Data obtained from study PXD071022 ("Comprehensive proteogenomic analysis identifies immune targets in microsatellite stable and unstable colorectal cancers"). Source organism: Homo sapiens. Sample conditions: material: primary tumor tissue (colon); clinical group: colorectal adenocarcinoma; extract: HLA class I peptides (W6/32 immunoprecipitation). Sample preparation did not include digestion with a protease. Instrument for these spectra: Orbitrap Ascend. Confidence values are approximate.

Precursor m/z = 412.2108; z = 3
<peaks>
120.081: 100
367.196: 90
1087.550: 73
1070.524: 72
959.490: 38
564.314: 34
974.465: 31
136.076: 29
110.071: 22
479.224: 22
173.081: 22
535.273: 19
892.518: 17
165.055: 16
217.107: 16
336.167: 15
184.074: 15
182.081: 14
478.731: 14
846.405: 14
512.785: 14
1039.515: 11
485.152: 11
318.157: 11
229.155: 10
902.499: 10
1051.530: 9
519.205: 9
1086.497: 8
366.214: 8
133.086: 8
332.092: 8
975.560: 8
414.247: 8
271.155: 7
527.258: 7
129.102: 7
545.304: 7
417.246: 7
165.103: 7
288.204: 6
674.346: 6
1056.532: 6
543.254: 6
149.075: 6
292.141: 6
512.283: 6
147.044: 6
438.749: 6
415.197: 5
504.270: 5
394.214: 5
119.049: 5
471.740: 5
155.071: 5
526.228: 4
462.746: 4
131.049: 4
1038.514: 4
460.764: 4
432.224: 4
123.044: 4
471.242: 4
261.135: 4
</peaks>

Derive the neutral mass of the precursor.
Neutral mass: 1233.611 Da; formula: (m/z − 1.00728) × 3.

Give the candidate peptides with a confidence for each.
  FQREEQERL 0.99

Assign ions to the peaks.
120.08 imm(F), 288.20 y2+, 415.20 internal-REE, 417.25 y3+, 471.24 y7-H2O++, 471.74 y7-NH3++, 535.27 y8-H2O++, 543.25 internal-QREE, 545.30 y4+, 674.35 y5+, 959.49 y7+, 1070.52 y8-NH3+, 1086.50 b8-NH3+, 1087.55 y8+